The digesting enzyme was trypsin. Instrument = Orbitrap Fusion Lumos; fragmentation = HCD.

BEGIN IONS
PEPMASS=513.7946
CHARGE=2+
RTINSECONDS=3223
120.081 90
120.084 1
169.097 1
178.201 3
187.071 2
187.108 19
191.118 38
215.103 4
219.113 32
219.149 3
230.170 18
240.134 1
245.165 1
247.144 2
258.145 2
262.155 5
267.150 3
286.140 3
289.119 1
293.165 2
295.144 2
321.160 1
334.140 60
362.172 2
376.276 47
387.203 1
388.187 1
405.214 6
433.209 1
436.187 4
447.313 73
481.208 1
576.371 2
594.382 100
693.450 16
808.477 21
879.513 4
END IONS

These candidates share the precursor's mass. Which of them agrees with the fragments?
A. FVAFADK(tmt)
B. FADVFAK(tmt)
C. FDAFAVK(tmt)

B, FADVFAK(tmt). b and y ion matches: 3 for A, 9 for B and 5 for C.

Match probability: 99%
Matched peaks:
120.081: imm(F)
187.071: AD internal
187.108: DV-CO internal
191.118: a2
215.103: DV internal
219.113: b2
219.149: VF-CO internal
230.170: tag ion
247.144: VF internal
286.140: ADV internal
334.140: b3
362.172: DVF internal
376.276: y1
405.214: a4
433.209: b4
447.313: y2
576.371: y3-H2O
594.382: y3
693.450: y4
808.477: y5
879.513: y6